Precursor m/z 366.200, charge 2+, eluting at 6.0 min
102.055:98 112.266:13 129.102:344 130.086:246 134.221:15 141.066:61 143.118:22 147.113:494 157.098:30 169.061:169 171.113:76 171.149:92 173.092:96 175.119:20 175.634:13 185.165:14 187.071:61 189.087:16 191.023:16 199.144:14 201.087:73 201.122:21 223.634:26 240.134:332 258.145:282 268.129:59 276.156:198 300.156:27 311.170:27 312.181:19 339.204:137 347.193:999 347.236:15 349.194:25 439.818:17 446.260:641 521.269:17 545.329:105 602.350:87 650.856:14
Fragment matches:
y1 +K 147.113
y2 +E 276.156
y3 +A 347.193
y4 +V 446.260
y4(2+) 223.634
y5 +V 545.329
y6 +G 602.350
b2 +EG 187.071
y1-H2O 129.102
y1-NH3 130.086
b2-H2O 169.061
b3-H2O 268.129
a1 102.055
a3 258.145
internal-VA-CO 143.118
internal-GV 157.098
internal-VA 171.113
internal-VV-CO 171.149
internal-AE-CO 173.092
internal-VV 199.144
internal-AE 201.087
internal-VAE 300.156
Best candidate: EGVVAEK
Match confidence: very strong, 99%
PTMs: none; Elemental formula: C31H54N8O12; Monoisotopic mass: 730.3861 Da; Cleavages seen: 6 of 6; Source protein: Transporter, Major Facilitator Superfamily (MFS) (CD630_30360, Q184M3); Protein positions: 216-222; Neutral mass: 730.385 Da; Stretches of unproven order: none

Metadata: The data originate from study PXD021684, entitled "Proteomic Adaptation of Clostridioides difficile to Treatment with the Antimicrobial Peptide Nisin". Source organism: Clostridioides difficile 630. Sonication lysis, membrane enrichment by ultracentrifugation with high-salt/carbonate washes, cytosolic supernatant; SDS-PAGE, lanes cut into slices, in-gel trypsin digestion; nanoLC C18 80 min gradient; cytosol on LTQ Orbitrap XL top5, membrane on Q Exactive top10. Digestion enzyme: trypsin. The fragments were produced by HCD.